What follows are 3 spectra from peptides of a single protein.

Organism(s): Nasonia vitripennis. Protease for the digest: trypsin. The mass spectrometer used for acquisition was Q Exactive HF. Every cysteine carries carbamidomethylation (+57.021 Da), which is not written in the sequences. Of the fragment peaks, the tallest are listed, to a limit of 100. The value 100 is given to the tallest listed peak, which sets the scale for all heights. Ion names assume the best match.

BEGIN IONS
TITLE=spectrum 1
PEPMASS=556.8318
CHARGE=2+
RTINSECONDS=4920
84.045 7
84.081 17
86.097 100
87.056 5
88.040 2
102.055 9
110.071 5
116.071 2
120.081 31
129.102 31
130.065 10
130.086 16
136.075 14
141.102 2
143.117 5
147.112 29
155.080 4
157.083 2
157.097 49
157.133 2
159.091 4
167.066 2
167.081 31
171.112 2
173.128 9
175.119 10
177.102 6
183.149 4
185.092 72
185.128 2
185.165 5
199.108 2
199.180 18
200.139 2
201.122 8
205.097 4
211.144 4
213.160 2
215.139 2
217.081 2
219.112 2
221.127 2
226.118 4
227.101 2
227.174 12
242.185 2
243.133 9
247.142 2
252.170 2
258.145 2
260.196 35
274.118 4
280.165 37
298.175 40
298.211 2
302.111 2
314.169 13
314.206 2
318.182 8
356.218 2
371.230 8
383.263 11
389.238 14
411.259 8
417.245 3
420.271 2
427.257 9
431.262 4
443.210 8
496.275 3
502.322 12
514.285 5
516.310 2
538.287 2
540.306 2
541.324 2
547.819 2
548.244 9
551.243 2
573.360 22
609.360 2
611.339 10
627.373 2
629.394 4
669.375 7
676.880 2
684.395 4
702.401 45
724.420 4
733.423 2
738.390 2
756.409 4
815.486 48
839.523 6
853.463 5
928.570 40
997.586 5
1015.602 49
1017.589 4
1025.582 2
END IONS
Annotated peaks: 86.097 (imm. L/I) | 185.092 (b2) | 157.097 (a2) | 1015.602 (y9) | 815.486 (y7) | 702.401 (y6) | 928.570 (y8) | 298.175 (b3) | 280.165 (b3-H2O) | 260.196 (y2) | 129.102 (y1-H2O) | 167.081 (b2-H2O) | 147.112 (y1) | 573.360 (y5) | 199.180 (int LL-CO) | 84.081 (imm. K-NH3) | 130.086 (y1-NH3) | 389.238 (y3) | 314.169 (int LEA) | 502.322 (y4) | 227.174 (int LL) | 383.263 (a4) | 611.339 (b6) | 243.133 (int LE) | 173.128 (int SL-CO) | 427.257 (int LLEA) | 102.055 (imm. E) | 443.210 (int EALE) | 411.259 (b4) | 371.230 (y3-H2O) | 201.122 (int SL) | 84.045 (imm. E-H2O) | 853.463 (b8) | 997.586 (y9-H2O) | 684.395 (y6-H2O) | 724.420 (b7) | 356.218 (int LLE) | 242.185 (y2-H2O) | 215.139 (int LE-CO) | 540.306 (b5) | 185.128 (int AL) | 314.206 (int SLL) | 157.133 (int AL-CO)
Putative IDs:
#1 PSLLEALELK (confident)

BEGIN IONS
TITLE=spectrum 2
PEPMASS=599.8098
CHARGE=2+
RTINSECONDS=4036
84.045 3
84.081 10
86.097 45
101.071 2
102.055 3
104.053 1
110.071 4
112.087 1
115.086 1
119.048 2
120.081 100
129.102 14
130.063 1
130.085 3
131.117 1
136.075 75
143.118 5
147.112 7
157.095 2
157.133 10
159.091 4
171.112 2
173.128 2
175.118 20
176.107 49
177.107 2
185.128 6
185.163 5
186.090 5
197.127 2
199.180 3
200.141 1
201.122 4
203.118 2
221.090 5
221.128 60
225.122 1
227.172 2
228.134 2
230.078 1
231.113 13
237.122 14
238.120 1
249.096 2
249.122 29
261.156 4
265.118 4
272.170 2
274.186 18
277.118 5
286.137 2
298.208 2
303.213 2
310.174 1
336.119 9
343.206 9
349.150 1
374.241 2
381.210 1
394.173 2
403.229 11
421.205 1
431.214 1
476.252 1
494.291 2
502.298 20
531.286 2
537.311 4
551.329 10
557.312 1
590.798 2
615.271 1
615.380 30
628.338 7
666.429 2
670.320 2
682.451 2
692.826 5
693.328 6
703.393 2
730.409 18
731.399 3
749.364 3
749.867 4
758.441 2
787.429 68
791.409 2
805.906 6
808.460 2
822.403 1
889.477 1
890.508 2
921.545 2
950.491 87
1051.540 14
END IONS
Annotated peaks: 120.081 (imm. F) | 950.491 (y8) | 136.075 (imm. Y) | 787.429 (y7) | 221.128 (a2) | 86.097 (imm. L/I) | 615.380 (y5) | 249.122 (b2) | 502.298 (y4) | 175.118 (y1) | 274.186 (y2) | 730.409 (y6) | 1051.540 (y9) | 237.122 (int TY-CO) | 231.113 (b2-H2O) | 403.229 (y3) | 336.119 (int YGD) | 221.090 (int YG) | 265.118 (int TY) | 84.045 (imm. E-H2O) | 102.055 (imm. E) | 394.173 (b3-H2O) | 590.798 (p-H2O^2) | 286.137 (int GDL) | 112.087 (imm. R-NH3)
Putative IDs:
#1 FTYGDLVEVR (confident)

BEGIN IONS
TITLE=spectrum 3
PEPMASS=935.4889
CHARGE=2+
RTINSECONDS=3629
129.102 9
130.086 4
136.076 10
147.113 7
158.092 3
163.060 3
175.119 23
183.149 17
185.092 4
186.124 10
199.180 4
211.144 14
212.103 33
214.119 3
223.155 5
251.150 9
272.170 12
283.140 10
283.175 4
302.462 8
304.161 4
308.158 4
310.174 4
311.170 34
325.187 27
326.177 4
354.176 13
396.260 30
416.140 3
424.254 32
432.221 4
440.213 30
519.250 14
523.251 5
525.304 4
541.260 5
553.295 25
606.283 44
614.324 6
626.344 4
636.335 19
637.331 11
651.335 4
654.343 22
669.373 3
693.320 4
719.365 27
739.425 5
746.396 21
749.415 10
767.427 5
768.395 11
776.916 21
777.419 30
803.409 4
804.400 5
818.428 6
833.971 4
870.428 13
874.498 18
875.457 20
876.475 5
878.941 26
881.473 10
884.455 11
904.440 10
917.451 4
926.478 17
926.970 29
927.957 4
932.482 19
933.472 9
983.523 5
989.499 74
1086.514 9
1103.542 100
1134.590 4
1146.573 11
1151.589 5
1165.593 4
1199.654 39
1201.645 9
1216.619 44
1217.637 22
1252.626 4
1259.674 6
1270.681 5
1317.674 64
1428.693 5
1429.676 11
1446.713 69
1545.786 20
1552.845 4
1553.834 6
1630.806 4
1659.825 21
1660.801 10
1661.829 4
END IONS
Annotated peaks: 1103.542 (y11) | 989.499 (y10) | 1446.713 (y14) | 1317.674 (y13) | 1216.619 (y12) | 606.283 (y5) | 311.170 (int PNV) | 212.103 (int PN) | 424.254 (b4) | 396.260 (a4) | 440.213 (int PNVE) | 926.970 (p-NH3^2) | 719.365 (y6) | 325.187 (b3) | 878.941 (y17^2) | 553.295 (b5) | 175.119 (y1) | 654.343 (b6) | 1659.825 (y16) | 1545.786 (y15) | 875.457 (y8) | 636.335 (b6-H2O) | 932.482 (y9) | 926.478 (p-H2O^2) | 183.149 (a2) | 211.144 (b2) | 519.250 (y4) | 870.428 (y17-NH3^2) | 1429.676 (y14-NH3) | 749.415 (b7-H2O) | 186.124 (int NV-CO) | 881.473 (b8) | 1086.514 (y11-NH3) | 818.428 (y7) | 767.427 (b7) | 1428.693 (y14-H2O) | 541.260 (int PNVET) | 304.161 (y2) | 308.158 (b3-NH3) | 525.304 (a5) | 432.221 (y3) | 158.092 (y1-NH3) | 214.119 (int NV)
Putative IDs:
#1 LPNVETLNGGGVISSQER (confident)

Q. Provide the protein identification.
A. Ubiquitin-like domain-containing protein (A0A7M7T9E3).

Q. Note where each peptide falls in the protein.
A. PSLLEALELK (2-11), LPNVETLNGGGVISSQER (358-375), FTYGDLVEVR (426-435).

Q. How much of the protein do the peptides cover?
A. 38 of 530 residues (7%).